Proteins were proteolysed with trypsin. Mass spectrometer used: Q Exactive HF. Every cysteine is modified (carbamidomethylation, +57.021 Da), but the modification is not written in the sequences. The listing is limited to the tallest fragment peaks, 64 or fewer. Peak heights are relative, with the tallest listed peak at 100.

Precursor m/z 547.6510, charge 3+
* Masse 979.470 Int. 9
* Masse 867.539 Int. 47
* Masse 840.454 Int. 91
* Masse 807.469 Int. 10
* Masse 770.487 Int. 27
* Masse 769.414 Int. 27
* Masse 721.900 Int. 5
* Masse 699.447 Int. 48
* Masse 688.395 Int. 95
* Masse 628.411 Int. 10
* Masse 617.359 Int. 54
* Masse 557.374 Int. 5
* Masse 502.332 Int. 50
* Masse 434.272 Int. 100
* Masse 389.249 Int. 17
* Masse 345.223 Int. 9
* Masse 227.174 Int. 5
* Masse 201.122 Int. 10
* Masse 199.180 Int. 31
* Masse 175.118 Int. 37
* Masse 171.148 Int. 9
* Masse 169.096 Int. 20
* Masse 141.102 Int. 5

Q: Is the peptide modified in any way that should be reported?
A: No.

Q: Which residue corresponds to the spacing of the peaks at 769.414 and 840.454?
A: The residue matching the gap of 71.040 is alanine (A), residue mass 71.037.

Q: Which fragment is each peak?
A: 688.395 y6 | 840.454 b8 | 617.359 y5 | 502.332 y4 | 175.118 y1 | 199.180 LL-CO internal | 769.414 b7 | 389.249 y3 | 171.148 a2 | 721.900 y13(2+) | 227.174 LL internal

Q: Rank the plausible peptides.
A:
  VVLRDGEAIADLLTR, 99%

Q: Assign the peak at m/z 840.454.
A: The peak at m/z 840.454 comes from b8, that is, the first 8 residues (VVLRDGEA), charge 1+.

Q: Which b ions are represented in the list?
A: b7 and b8.

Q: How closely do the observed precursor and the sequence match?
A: Calculated m/z: 547.6492; error: +3.3 ppm.